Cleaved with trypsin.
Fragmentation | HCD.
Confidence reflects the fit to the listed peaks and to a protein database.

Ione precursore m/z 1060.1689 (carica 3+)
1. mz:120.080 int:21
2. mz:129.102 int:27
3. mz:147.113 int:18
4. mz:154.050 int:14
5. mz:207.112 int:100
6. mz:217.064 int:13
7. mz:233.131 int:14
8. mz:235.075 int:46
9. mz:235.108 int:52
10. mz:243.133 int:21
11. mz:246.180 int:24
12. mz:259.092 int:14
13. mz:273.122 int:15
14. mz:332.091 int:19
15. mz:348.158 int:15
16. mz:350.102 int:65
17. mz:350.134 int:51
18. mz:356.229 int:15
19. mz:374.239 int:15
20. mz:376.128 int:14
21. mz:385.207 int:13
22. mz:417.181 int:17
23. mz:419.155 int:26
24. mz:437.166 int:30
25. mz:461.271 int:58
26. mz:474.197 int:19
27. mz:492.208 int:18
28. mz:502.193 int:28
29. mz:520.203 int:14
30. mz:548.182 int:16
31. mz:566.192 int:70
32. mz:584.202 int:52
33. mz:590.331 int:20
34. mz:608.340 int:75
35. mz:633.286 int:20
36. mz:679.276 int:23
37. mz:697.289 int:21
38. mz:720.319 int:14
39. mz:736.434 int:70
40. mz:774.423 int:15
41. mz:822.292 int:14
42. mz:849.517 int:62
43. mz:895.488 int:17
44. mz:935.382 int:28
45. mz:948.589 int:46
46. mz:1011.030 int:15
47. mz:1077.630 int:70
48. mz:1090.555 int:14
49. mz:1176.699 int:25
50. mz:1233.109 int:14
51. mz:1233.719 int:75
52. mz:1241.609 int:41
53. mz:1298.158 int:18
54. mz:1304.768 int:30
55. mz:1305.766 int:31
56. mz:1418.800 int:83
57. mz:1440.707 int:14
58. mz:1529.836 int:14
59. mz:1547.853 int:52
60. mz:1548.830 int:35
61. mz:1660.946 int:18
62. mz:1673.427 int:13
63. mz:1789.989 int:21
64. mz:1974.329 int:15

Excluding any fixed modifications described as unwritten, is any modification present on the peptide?
Yep: oxidation on M5 and carbamidomethylation on C10.

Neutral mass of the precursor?
Multiplying (m/z − 1.00728) by 3 gives a neutral mass of 3177.485 Da.

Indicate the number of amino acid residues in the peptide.
28 residues long.

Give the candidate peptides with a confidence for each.
SFDSM[Oxidation]ISTNC[Carbamidomethyl]TEELENAGVEVLKFSQVK (99%)

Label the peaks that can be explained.
120.080,immonium F
129.102,y1-H2O
147.113,y1
207.112,a2
217.064,internal SM[Oxidation]-H2O
235.075,internal SM[Oxidation]
235.108,b2
243.133,internal EL
246.180,y2
259.092,internal EE
332.091,internal DSM[Oxidation]-H2O
348.158,internal SM[Oxidation]I
350.102,internal DSM[Oxidation]
350.134,b3
356.229,y3-H2O
374.239,y3
376.128,internal TNC[Carbamidomethyl]
385.207,internal GVEV
419.155,b4-H2O
437.166,b4
461.271,y4
520.203,b5-CH4SO
566.192,b5-H2O
584.202,b5
590.331,y5-H2O
608.340,y5
633.286,b6-CH4SO
679.276,b6-H2O
697.289,b6
720.319,b7-CH4SO
736.434,y6
774.423,y14++
849.517,y7
895.488,y16++
948.589,y8
1077.630,y9
1090.555,y19++
1176.699,y10
1233.109,y22-NH3++
1233.719,y11
1241.609,y22++
1298.158,y23++
1304.768,y12
1305.766,y12 isotope
1418.800,y13
1529.836,y14-H2O
1547.853,y14

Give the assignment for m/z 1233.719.
mz=1233.719; ion=y11; description=the last 11 residues (GVEVLKFSQVK), charge 1+